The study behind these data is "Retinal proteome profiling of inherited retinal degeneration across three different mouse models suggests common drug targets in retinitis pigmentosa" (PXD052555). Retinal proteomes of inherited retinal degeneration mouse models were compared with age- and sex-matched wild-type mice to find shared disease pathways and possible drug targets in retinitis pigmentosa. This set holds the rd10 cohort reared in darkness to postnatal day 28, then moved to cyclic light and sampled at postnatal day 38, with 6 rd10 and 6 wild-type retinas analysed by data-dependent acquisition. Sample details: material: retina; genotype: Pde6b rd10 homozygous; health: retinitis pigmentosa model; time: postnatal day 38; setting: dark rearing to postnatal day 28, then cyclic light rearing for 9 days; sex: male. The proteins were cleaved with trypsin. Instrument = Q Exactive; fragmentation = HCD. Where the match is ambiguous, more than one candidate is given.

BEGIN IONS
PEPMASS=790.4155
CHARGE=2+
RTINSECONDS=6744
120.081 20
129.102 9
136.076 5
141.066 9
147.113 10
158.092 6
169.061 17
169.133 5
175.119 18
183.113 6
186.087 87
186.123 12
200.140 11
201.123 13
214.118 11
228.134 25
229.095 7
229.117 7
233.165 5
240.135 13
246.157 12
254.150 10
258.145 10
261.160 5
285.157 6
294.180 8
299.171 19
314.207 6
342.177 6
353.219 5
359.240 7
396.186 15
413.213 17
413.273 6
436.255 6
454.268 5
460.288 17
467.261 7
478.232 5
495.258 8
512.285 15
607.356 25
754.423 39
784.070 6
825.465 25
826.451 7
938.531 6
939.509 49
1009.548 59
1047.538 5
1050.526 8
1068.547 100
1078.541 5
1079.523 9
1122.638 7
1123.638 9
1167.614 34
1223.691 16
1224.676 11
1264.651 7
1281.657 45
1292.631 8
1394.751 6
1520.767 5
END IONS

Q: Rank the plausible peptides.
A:
  ANINVENAFFTLAR, 0.99

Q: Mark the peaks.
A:
- 120.081: immonium F
- 158.092: a2
- 169.061: b2-NH3
- 175.119: y1
- 186.087: b2
- 186.123: NV-CO internal
- 200.140: NI-CO internal
- 201.123: VE-CO internal
- 214.118: NV internal
- 228.134: NI internal
- 229.117: VE internal
- 246.157: y2
- 299.171: b3
- 342.177: NIN internal
- 359.240: y3
- 396.186: b4-NH3
- 413.213: b4
- 460.288: y4
- 495.258: b5-NH3
- 512.285: b5
- 607.356: y5
- 754.423: y6
- 825.465: y7
- 939.509: y8
- 1050.526: y9-H2O
- 1068.547: y9
- 1167.614: y10
- 1281.657: y11
- 1394.751: y12

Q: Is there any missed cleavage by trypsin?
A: Zero missed sites.

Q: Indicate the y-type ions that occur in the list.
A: y1, y2, y3, y4, y5, y6, y7, y8, y9, y10, y11 and y12.

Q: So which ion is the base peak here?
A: m/z 1068.547 is y9: the last 9 residues (ENAFFTLAR), charge 1+.

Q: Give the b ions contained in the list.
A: b2, b3, b4 and b5.